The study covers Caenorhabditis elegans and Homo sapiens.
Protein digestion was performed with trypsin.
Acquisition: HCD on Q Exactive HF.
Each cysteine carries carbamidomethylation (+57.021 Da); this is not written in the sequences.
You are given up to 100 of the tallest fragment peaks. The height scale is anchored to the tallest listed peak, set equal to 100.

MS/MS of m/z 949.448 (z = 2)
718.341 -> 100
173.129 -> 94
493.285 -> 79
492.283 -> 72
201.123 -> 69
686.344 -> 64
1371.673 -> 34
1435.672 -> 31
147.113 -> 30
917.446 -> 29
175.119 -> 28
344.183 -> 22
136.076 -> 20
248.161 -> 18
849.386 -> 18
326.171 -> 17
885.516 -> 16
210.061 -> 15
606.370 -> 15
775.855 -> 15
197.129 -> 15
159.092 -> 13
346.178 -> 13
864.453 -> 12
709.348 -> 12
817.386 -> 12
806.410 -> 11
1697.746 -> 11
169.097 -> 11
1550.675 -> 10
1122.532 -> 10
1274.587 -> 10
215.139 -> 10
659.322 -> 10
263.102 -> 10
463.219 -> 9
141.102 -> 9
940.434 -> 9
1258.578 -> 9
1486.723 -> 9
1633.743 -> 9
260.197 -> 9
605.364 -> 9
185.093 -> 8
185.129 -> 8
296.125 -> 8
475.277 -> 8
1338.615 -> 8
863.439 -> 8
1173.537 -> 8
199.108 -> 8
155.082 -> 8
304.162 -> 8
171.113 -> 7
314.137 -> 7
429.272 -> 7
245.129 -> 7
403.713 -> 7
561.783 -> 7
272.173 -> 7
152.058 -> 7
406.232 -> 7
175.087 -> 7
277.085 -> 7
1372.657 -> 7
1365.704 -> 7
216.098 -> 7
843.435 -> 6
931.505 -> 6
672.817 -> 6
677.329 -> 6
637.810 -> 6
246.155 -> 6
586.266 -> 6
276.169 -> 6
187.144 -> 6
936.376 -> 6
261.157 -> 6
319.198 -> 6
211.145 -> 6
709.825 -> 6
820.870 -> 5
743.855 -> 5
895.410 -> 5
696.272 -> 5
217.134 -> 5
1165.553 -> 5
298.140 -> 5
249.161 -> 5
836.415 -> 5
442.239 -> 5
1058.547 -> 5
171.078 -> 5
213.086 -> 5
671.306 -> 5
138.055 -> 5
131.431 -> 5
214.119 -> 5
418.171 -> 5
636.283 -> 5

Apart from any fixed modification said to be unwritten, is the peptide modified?
Yes, it is modified: oxidation on M14.

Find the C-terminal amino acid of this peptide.
Lysine, symbol K.

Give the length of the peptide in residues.
Peptide length = 16 residues.

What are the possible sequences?
SIFDPTDEEARTEM[Oxidation]LK
Conf.: 0.99

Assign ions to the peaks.
718.341 is y12²⁺; 173.129 is a2; 201.123 is b2; 686.344 is y12-CH4SO²⁺; 1371.673 is y12-CH4SO; 1435.672 is y12; 147.113 is y1; 917.446 is p-CH4SO²⁺; 849.386 is y14²⁺; 775.855 is y13²⁺; 864.453 is y7; 817.386 is y14-CH4SO²⁺; 1697.746 is y14; 1122.532 is y9; 463.219 is b4; 940.434 is p-H2O²⁺; 260.197 is y2; 1338.615 is y11; 561.783 is y9²⁺; 672.817 is b12-H2O²⁺; 709.825 is y12-NH3²⁺; 743.855 is y13-CH4SO²⁺; 1058.547 is y9-CH4SO

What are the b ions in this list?
b2 and b4.

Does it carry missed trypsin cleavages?
1 altogether: after R11.

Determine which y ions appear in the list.
y1, y2, y7, y9, y11, y12, y13 and y14.